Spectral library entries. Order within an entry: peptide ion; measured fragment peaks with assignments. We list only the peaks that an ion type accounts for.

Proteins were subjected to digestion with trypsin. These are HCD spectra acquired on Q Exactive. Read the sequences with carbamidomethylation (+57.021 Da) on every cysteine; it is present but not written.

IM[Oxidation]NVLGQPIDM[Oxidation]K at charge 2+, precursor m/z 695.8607
<pre>
129.103 11 y1-H2O+
147.113 9 y1+
197.129 15 b2-CH4SO+
230.150 8 y2-CH4SO+
261.126 79 b2+
294.147 42 y2+
299.170 9 LGQ internal
311.171 12 b3-CH4SO+
326.169 14 PID internal
327.204 6 NVL internal
345.176 12 y3-CH4SO+
361.153 34 M[Oxidation]NV internal
375.168 56 b3+
409.172 21 y3+
410.241 6 b4-CH4SO+
446.244 36 a4+
474.236 36 b4+
555.312 59 y5-CH4SO+
601.298 12 y5-H2O+
619.310 100 y5+
730.345 6 y6-NH3+
740.392 33 y7-CH4SO+
804.391 36 y7+
853.478 43 y8-CH4SO+
917.472 37 y8+
1066.588 17 y10-CH4SO+
1130.582 14 y10+
</pre>
Confidence: 99%

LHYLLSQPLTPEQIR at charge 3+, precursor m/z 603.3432
<pre>
110.071 34 immonium H
136.075 29 immonium Y
175.119 36 y1+
183.113 11 LS-H2O internal
183.149 37 PL-CO internal
187.144 32 LT-CO internal
201.123 17 LS internal
211.144 23 PL internal
215.139 21 LT internal
216.097 48 SQ internal
251.150 33 b2+
277.153 8 YL internal
312.192 13 PLT internal
321.682 15 y5++
329.181 10 LSQ internal
355.161 9 PEQ internal
414.214 40 b3+
416.262 15 y3+
527.297 30 b4+
545.304 11 y4+
640.380 23 b5+
642.356 100 y5+
709.400 10 b6-H2O+
743.406 59 y6+
837.457 11 b7-H2O+
855.474 17 b7+
856.484 21 y7+
953.539 36 y8+
</pre>
Confidence: 99%

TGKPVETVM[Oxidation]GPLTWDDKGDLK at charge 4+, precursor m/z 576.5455
<pre>
129.102 100 y1-H2O+
130.086 26 y1-NH3+
147.113 45 y1+
159.092 12 immonium W
260.196 71 y2+
326.171 21 PVE internal
348.189 17 b7-H2O++
427.219 12 PVET internal
432.243 15 y4+
560.340 19 y5+
612.332 22 b6+
672.846 13 y12++
673.343 14 y12++ M+1
675.366 15 y6+
695.372 34 b7-H2O+
713.383 50 b7+
790.396 22 y7+
976.472 33 y8+
1077.517 34 y9+
</pre>
Confidence: 99%